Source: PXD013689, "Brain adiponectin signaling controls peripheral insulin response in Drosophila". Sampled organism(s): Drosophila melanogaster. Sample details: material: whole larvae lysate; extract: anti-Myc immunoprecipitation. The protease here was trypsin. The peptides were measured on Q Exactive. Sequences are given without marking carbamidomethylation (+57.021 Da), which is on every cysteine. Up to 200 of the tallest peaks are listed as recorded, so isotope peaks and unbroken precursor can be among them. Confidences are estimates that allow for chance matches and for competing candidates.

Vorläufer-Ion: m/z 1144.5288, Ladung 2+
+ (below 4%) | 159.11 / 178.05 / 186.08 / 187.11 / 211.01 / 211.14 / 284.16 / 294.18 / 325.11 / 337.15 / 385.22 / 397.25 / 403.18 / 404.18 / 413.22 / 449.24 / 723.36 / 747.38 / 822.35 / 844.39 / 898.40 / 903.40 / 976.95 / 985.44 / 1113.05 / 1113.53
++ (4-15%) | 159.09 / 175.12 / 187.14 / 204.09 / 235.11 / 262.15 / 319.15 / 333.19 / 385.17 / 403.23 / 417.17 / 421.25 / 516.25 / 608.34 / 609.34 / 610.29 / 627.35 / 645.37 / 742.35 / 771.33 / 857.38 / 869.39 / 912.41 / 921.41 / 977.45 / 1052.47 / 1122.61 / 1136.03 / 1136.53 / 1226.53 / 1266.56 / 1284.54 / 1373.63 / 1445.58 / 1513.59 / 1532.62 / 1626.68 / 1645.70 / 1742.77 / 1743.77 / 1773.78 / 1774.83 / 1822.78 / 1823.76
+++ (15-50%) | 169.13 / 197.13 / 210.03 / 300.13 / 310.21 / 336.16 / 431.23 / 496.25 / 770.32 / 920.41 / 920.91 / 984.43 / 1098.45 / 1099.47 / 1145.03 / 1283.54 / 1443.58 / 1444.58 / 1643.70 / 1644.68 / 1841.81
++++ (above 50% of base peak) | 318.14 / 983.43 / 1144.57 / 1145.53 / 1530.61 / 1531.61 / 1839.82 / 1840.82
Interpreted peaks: 1839.82 [y16+], 1840.82 [y16+ 13C], 1530.61 [y13+], 318.14 [b3-H2O+], 1531.61 [y13+ 13C], 983.43 [y8+], 1643.70 [y14+], 1098.45 [y9+], 1443.58 [y12+], 920.41 [y16++], 1841.81 [y16+ 13C2], 1283.54 [y11+], 920.91 [y16++ 13C], 197.13 [internal PV], 1444.58 [y12+ 13C], 336.16 [b3+], 1099.47 [y9+ 13C], 770.32 [y6+], 310.21 [internal LPV], 984.43 [y8+ 13C], 431.23 [b4-H2O+], 169.13 [internal PV-CO], 496.25 [y4+], 1284.54 [y11+ 13C], 1532.62 [y13+ 13C2], 333.19 [y3+], 1136.53 [parent-NH3++ 13C], 921.41 [y16++ 13C2], 869.39 [y7+], 1743.77 [y15+ 13C], 175.12 [y1+], 1136.03 [parent-NH3++], 1742.77 [y15+], 1626.68 [y14-NH3+], 319.15 [b3-H2O+ 13C], 1822.78 [y16-NH3+], 645.37 [b6+], 421.25 [a4+], 235.11 [b2+], 610.29 [y5+], 1445.58 [y12+ 13C2], 262.15 [y2+], 1226.53 [y10+], 627.35 [b6-H2O+], 771.33 [y6+ 13C], 1513.59 [y13-NH3+], 977.45 [y17++ 13C], 985.44 [y8+ 13C2], 976.95 [y17++], 449.24 [b4+], 822.35 [y14++], 397.25 [internal PVLS], 211.14 [internal LP]
Candidates, best first: {"FSTLPVLSCGQN[+0.9840]NVCNYASR": "near certain"}
Modified residues: deamidation on N12 | Calculated monoisotopic mass: 2287.0362 Da | Error: +3.0 ppm | Intensity explained: 71% | Observed mass: 2287.043 Da | Stretches of unproven order: F1-S2